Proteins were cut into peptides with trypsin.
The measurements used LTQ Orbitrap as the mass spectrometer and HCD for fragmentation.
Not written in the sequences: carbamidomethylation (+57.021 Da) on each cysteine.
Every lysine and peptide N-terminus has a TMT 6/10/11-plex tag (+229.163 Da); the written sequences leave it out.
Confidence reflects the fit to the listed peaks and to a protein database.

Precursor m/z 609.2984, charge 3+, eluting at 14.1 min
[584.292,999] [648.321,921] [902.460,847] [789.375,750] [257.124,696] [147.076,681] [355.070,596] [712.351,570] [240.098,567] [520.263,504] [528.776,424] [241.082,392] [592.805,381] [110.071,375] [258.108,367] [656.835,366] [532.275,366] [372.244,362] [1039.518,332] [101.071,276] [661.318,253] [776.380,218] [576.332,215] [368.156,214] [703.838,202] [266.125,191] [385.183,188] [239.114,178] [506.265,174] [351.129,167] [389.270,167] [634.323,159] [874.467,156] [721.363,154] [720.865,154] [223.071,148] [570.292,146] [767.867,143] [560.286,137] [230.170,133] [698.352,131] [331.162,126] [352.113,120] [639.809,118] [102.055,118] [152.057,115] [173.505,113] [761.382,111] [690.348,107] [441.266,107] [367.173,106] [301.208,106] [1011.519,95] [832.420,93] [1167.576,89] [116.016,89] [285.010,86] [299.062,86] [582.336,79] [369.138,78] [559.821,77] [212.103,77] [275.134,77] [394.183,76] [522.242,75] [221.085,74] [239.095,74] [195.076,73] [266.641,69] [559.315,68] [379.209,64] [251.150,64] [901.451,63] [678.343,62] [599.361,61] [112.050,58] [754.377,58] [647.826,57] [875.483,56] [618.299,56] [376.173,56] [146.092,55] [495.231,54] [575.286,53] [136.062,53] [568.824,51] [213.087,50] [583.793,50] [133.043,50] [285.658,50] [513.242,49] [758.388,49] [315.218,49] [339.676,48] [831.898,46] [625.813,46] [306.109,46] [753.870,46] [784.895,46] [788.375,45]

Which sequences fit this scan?
AACEQLHQQQQQQ, confident

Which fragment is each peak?
- imm(Q), 101.071
- imm(E), 102.055
- imm(H), 110.071
- imm(C(cam)), 133.043
- y1, 147.076
- cleaved tag, 230.170
- int LH, 251.150
- y2-H2O, 257.124
- y2-NH3, 258.108
- int HQ, 266.125
- y2, 275.134
- b1, 301.208
- b2, 372.244
- int QLH, 379.209
- y3-H2O, 385.183
- int HQQ, 394.183
- y4-H2O, 513.242
- b7++, 520.263
- int HQQQ, 522.242
- b3, 532.275
- b8-H2O++, 575.286
- b8++, 584.292
- b9-NH3++, 639.809
- b9++, 648.321
- b4, 661.318
- b10-NH3++, 703.838
- b10++, 712.351
- a5, 761.382
- b11-NH3++, 767.867
- b11++, 776.380
- b5, 789.375
- b12-NH3++, 831.898
- a6, 874.467
- b6, 902.460
- a7, 1011.519
- b7, 1039.518
- b8, 1167.576

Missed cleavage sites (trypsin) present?
The peptide contains none.

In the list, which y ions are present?
y1 and y2.

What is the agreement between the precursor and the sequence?
Computed m/z 609.2986, giving -0.3 ppm error.